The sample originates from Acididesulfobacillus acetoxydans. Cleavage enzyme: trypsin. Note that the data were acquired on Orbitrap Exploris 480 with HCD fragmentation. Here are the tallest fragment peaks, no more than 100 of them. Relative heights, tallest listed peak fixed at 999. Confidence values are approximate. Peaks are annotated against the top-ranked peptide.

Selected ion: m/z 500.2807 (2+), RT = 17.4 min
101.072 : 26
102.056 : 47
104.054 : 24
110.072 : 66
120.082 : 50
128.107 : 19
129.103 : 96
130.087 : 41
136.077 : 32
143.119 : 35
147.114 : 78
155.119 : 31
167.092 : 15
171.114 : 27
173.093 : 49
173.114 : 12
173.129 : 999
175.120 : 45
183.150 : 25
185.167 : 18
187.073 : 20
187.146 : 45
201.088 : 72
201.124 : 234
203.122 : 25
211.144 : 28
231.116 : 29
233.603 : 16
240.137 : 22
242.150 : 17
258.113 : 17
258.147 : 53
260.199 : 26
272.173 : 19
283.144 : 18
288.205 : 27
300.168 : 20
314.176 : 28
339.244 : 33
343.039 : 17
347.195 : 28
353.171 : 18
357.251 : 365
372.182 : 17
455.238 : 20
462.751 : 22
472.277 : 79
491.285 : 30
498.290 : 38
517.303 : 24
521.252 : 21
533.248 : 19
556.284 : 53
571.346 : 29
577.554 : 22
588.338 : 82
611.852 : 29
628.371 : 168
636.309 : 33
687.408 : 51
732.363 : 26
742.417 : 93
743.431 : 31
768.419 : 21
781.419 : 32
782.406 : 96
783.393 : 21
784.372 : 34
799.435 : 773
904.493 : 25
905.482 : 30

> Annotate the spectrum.
| m/z | ion |
|---|---|
| 129.103 | y(1)-H2O |
| 130.087 | y(1)-NH3 |
| 143.119 | internal LG-CO |
| 147.114 | y(1) |
| 171.114 | internal LG |
| 173.129 | a(2) |
| 183.150 | internal PL-CO |
| 201.124 | b(2) |
| 211.144 | internal PL |
| 240.137 | b(3)-H2O |
| 258.147 | b(3) |
| 260.199 | y(2) |
| 357.251 | y(3) |
| 472.277 | y(4) |
| 571.346 | y(5) |
| 628.371 | y(6) |
| 742.417 | y(7) |
| 781.419 | y(8)-H2O |
| 782.406 | y(8)-NH3 |
| 799.435 | y(8) |

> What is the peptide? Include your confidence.
- SLGNGVDPLK (0.99)
Probable co-eluting peptide: AELVAAVAEK, 2+, precursor 500.79. Ions: b(2) 201.088, y(3) 347.195, y(5) 517.303, y(6) 588.338, y(7) 687.408